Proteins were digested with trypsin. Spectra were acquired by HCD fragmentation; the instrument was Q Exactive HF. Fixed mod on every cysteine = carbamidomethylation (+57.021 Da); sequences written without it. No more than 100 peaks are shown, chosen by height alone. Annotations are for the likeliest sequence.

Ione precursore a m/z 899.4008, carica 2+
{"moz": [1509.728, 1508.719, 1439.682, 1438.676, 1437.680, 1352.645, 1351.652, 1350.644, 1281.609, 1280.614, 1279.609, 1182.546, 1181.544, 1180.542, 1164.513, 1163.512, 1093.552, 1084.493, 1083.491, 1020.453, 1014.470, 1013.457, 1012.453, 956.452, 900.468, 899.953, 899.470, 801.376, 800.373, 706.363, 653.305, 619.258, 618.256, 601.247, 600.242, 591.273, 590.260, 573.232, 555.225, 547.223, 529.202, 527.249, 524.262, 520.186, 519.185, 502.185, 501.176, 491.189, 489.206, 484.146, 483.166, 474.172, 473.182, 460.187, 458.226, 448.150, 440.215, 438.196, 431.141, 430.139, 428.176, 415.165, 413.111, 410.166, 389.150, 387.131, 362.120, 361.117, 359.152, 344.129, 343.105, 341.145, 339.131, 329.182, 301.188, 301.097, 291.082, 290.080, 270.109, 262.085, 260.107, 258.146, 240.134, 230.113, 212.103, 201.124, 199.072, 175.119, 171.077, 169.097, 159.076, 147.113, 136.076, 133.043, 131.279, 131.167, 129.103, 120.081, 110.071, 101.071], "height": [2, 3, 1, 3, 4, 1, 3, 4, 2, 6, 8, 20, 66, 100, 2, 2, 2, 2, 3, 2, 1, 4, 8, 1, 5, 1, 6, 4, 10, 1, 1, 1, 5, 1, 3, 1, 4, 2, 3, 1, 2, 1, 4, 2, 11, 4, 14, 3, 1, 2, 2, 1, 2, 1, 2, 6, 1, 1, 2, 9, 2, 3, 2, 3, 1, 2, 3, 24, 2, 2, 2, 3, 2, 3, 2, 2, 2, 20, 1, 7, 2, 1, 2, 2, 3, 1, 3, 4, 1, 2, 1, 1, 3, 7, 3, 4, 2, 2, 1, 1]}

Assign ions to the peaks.
120.081: immonium F
133.043: a1
136.076: immonium Y
159.076: internal AS
169.097: internal PA
175.119: y1
212.103: internal ASA-H2O
230.113: internal ASA
240.134: internal SAV-H2O
258.146: internal SAV
262.085: a2
290.080: b2
291.082: b2 isotope
329.182: internal ASAV
343.105: b3-H2O
361.117: b3
362.120: b3 isotope
430.139: b4-H2O
431.141: b4-H2O isotope
448.150: b4
491.189: a5
501.176: b5-H2O
519.185: b5
520.186: b5 isotope
524.262: y3
590.260: a6
600.242: b6-H2O
601.247: b6-H2O isotope
618.256: b6
619.258: b6 isotope
653.305: y4
800.373: y5
801.376: y5 isotope
1012.453: y7
1013.457: y7 isotope
1083.491: y8
1084.493: y8 isotope
1163.512: y9-NH3
1164.513: y9-NH3 isotope
1180.542: y9
1181.544: y9 isotope
1182.546: y9 2nd isotope
1279.609: y10
1280.614: y10 isotope
1281.609: y10 2nd isotope
1350.644: y11
1351.652: y11 isotope
1352.645: y11 2nd isotope
1437.680: y12
1438.676: y12 isotope
1439.682: y12 2nd isotope
1508.719: y13
1509.728: y13 isotope

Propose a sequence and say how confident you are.
CEASAVPAPDFEWYR
Confidence: almost certain

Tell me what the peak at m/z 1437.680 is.
The ion y12 gives the peak at m/z 1437.680; it corresponds to the last 12 residues (SAVPAPDFEWYR), charge 1+.

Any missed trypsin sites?
There are none.

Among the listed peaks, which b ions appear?
b2, b3, b4, b5 and b6.

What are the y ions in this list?
y1, y3, y4, y5, y7, y8, y9, y10, y11, y12 and y13.